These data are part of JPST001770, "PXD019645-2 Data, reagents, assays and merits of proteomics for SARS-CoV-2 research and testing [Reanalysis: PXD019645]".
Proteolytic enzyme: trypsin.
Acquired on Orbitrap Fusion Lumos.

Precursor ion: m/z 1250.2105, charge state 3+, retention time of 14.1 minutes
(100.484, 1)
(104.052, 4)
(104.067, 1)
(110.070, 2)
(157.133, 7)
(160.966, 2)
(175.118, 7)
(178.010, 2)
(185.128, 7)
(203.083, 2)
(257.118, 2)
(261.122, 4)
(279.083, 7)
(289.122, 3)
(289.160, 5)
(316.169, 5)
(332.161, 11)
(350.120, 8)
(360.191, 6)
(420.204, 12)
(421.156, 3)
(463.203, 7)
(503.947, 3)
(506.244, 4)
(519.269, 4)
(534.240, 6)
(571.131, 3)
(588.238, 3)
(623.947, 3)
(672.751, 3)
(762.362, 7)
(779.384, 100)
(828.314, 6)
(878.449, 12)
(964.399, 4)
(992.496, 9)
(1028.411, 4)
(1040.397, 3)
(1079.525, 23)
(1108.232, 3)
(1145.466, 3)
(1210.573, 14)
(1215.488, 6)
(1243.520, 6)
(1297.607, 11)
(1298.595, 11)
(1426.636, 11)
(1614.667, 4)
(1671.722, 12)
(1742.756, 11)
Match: AIM(+15.99)MASQSLMC(+57.02)GHQDVMVAGGMESMSNVPYVMNR
Confidence in the match: 0.50
Other contenders: AIMM(+15.99)ASQSLMC(+57.02)GHQDVMVAGGMESMSNVPYVMNR 0.45
The fragments leave the site open.
What each peak is, taking the likeliest candidate: 175.118 (y1 +R), 289.160 (y2 +N), 420.204 (y3 +M), 519.269 (y4 +V), 779.384 (y6 +PY), 878.449 (y7 +V), 992.496 (y8 +N), 1079.525 (y9 +S), 1210.573 (y10 +M), 1297.607 (y11 +S), 1426.636 (y12 +E), 1671.722 (y15 +GGM), 1742.756 (y16 +A), 185.128 (b2 +AI), 332.161 (b3 +M(+15.99)), 463.203 (b4 +M), 534.240 (b5 +A), 762.362 (y6-NH3), 157.133 (a2), 506.244 (a5), 203.083 (int(MA)), 261.122 (int(PY)), 279.083 (int(M(+15.99)M)), 350.120 (int(M(+15.99)MA)), 360.191 (int(VPY)), 104.052 (imm. M), 110.070 (imm. H)